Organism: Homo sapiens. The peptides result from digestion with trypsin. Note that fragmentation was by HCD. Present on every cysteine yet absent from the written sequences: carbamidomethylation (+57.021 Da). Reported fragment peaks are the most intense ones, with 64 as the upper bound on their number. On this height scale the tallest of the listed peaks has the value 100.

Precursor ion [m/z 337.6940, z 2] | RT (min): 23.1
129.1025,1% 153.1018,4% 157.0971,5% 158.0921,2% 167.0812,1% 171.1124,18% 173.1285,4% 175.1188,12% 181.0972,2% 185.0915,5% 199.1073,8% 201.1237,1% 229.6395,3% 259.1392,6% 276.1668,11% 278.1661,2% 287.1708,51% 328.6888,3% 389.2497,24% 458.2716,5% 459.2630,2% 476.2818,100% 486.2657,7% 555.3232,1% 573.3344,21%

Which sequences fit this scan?
TPSLTR
Match probability: 99%
Alternative assignments: n/a

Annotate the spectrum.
[(175.1188, "y1"), (276.1668, "y2"), (389.2497, "y3"), (476.2818, "y4"), (573.3344, "y5"), (287.1708, "y5++"), (199.1073, "b2"), (158.0921, "y1-NH3"), (259.1392, "y2-NH3"), (458.2716, "y4-H2O"), (229.6395, "y4-H2O++"), (555.3232, "y5-H2O"), (278.1661, "y5-H2O++"), (181.0972, "b2-H2O"), (171.1124, "a2"), (328.6888, "parent-H2O++"), (157.0971, "int. PS-CO"), (167.0812, "int. PS-H2O"), (173.1285, "int. SL-CO"), (185.0915, "int. PS"), (201.1237, "int. SL")]

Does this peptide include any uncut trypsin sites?
Missed sites: 0.

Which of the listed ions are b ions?
b2.

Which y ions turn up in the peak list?
y1, y2, y3, y4 and y5.